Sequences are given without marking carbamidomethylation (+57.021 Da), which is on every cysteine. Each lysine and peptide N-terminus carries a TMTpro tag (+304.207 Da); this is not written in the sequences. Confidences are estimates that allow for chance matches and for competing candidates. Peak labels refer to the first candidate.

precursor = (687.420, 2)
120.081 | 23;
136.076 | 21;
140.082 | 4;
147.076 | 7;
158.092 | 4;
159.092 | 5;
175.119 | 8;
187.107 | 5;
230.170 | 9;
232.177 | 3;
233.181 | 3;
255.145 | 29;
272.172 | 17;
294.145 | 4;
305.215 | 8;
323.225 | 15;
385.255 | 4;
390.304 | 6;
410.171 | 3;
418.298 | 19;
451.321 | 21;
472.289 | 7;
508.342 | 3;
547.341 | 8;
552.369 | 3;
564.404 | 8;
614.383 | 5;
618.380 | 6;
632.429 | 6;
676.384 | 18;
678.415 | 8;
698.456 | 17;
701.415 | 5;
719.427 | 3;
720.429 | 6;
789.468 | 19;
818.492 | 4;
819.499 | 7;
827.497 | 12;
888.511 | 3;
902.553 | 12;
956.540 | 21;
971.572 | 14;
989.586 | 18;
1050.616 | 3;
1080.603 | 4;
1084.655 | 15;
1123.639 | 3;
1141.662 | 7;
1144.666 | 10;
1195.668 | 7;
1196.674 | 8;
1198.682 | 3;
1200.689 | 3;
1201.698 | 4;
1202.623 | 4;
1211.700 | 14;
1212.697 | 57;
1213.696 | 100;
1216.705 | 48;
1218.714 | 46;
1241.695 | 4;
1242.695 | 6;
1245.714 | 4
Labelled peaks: y1 175.119, y2 272.172, y3 385.255, y4 472.289, y6 698.456, y7 827.497, y8 956.540, b1 418.298, b2 547.341, b3 676.384, b4 789.468, b5 902.553, b6 989.586, y1-NH3 158.092, y2-NH3 255.145, b6-H2O 971.572, b7-H2O 1084.655, a1 390.304, precursor-H2O^2 678.415, whole tag 305.215
Proposed sequence: IEELLSLPR
Confidence: 99%
Other candidates: -
PTMs: only the fixed ones | Formula: C56[13C]7H109N13[15N]2O18 | Theoretical neutral mass: 1372.8251 Da | Intensity explained: 34% | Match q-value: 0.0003 | Source protein: Complex I assembly factor TIMMDC1, mitochondrial (Timmdc1, Q8BUY5)

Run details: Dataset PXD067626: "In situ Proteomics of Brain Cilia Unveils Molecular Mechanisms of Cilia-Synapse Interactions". Taxonomy: Mus musculus. The protease here was trypsin. Ion dissociation was performed by HCD.